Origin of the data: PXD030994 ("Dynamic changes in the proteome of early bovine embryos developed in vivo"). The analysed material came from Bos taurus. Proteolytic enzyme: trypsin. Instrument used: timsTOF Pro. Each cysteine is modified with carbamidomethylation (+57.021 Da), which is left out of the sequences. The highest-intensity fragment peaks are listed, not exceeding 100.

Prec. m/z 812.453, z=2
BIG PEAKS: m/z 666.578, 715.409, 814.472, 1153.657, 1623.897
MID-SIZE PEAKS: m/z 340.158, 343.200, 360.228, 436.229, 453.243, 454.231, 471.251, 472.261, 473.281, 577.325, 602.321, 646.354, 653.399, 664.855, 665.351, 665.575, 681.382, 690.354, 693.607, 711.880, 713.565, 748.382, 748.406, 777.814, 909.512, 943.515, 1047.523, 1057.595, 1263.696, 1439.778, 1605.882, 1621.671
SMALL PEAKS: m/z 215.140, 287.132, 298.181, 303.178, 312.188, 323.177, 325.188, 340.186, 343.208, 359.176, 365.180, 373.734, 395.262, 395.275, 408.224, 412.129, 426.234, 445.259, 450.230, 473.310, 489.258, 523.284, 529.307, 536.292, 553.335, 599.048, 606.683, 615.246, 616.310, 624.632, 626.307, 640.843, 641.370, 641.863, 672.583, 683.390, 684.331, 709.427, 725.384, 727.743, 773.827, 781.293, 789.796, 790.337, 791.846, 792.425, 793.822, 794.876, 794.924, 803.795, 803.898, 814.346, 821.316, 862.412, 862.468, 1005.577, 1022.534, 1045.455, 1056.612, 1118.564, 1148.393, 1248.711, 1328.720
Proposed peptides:
  LAGTQPLEVLEAVQR (99%)
PTMs: none
Neutral mass: 1622.891 Da
Stretches of unproven order: L1-A2, G3-T4, A12-V13, Q14-R15
Fragment assignments: 287.13 = internal-GTQ | 303.18 = y2 | 325.19 = b4-H2O | 340.19 = internal-PLE | 343.20 = b4 | 453.24 = b5-H2O | 454.23 = b5-NH3 | 471.25 = b5 | 472.26 = y8(2+) | 473.28 = y4 | 577.33 = y10(2+) | 602.32 = y5 | 641.37 = y11(2+) | 653.40 = a7 | 681.38 = b7 | 711.88 = y13-NH3(2+) | 715.41 = y6 | 792.43 = b8-H2O | 814.47 = y7 | 909.51 = b9 | 943.52 = y8 | 1005.58 = b10-NH3 | 1056.61 = y9 | 1153.66 = y10 | 1263.70 = y11-H2O | 1439.78 = y13 | 1623.90 = prec